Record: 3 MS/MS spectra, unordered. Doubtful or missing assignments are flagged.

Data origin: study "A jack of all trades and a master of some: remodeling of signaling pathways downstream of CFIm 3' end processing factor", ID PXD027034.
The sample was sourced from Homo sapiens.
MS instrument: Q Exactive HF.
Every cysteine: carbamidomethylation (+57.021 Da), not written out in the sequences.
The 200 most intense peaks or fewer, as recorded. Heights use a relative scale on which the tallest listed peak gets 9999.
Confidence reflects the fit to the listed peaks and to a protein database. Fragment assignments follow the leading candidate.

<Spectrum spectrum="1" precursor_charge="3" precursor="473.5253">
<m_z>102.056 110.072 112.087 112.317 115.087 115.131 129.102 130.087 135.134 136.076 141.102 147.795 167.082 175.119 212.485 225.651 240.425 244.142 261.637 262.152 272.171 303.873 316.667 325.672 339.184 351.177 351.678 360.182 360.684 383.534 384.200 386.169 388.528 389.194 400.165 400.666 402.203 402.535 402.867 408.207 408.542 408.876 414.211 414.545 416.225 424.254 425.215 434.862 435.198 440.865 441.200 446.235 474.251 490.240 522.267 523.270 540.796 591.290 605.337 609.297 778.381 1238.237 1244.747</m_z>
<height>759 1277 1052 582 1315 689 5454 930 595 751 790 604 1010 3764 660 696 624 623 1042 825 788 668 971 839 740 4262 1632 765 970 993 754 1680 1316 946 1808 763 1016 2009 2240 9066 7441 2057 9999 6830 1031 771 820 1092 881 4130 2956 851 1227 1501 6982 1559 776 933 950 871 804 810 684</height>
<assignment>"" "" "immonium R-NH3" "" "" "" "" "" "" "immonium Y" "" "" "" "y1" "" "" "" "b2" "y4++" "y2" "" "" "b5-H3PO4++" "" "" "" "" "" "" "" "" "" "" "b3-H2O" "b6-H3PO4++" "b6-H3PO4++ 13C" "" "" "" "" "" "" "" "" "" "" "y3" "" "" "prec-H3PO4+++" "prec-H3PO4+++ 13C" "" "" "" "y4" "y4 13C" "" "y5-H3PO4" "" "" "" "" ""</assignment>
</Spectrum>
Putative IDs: {"SRYS(+79.97)RS(+79.97)PYSR": 0.35, "S(+79.97)RYSRS(+79.97)PYSR": 0.35, "SRY(+79.97)SRS(+79.97)PYSR": 0.10, "S(+79.97)RYS(+79.97)RSPYSR": 0.05}

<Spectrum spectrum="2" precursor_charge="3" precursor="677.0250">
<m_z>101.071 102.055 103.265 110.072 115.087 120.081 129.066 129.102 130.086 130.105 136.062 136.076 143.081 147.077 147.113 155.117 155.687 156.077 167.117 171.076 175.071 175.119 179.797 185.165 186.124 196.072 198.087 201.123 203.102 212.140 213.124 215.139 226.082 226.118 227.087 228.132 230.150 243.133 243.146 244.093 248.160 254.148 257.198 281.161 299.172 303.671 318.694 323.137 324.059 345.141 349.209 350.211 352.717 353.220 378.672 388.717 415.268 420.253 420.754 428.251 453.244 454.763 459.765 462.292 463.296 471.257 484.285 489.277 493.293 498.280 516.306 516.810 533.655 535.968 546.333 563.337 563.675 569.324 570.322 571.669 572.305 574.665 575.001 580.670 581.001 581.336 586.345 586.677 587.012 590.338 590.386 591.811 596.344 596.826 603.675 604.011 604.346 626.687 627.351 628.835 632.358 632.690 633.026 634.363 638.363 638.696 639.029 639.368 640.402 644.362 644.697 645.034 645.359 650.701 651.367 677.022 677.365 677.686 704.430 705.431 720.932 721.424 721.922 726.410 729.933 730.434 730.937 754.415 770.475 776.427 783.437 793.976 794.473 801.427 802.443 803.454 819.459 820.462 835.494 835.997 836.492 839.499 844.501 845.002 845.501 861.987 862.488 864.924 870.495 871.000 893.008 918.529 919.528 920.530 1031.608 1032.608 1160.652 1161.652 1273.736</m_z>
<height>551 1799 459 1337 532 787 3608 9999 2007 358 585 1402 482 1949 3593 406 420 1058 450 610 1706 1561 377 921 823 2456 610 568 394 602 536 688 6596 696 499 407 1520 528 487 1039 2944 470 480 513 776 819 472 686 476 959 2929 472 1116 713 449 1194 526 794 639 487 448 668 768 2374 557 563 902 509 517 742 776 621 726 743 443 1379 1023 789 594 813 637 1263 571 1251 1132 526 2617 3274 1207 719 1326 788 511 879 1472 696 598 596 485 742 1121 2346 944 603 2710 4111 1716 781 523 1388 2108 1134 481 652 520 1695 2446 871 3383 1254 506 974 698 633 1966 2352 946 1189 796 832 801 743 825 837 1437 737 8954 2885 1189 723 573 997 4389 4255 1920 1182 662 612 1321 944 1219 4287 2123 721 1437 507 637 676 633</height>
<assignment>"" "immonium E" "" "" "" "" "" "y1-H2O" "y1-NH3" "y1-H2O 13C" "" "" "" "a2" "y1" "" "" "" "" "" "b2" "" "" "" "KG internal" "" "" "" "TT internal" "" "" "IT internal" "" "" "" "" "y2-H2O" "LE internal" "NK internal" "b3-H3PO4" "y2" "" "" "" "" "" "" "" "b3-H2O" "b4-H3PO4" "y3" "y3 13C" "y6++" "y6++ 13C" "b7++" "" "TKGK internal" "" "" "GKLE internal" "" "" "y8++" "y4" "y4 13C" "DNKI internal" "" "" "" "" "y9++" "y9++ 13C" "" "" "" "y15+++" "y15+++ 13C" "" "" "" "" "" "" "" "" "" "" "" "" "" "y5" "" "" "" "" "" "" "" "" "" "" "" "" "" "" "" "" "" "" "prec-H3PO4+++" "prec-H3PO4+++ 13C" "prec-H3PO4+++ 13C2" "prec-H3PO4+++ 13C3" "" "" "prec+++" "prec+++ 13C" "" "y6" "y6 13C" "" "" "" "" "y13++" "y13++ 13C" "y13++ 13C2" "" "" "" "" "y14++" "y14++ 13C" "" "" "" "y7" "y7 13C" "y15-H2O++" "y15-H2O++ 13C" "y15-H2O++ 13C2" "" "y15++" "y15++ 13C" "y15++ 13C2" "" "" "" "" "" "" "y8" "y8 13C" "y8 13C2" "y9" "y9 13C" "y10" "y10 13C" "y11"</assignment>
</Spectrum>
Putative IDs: {"SSS(+79.97)TKGKLELVDNKITTK": 0.50, "SSST(+79.97)KGKLELVDNKITTK": 0.30, "S(+79.97)SSTKGKLELVDNKITTK": 0.15, "SS(+79.97)STKGKLELVDNKITTK": 0.05}

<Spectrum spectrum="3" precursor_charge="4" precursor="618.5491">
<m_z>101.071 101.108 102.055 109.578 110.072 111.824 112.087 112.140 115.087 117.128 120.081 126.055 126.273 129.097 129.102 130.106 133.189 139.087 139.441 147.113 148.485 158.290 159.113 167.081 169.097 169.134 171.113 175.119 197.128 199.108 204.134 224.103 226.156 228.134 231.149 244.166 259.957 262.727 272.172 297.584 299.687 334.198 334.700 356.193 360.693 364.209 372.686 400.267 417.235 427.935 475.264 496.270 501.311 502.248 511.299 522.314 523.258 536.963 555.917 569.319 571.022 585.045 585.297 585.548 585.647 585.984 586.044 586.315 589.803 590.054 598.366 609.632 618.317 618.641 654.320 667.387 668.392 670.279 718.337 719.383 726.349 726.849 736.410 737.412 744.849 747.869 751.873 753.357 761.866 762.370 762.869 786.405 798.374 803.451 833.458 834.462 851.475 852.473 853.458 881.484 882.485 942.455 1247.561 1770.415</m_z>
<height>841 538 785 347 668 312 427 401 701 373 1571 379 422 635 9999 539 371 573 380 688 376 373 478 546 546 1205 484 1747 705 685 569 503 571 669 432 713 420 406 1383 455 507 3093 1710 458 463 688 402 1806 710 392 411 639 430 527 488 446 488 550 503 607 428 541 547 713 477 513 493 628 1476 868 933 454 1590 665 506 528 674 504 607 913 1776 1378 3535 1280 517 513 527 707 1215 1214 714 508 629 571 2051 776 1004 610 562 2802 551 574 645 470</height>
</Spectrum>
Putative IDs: no reliable match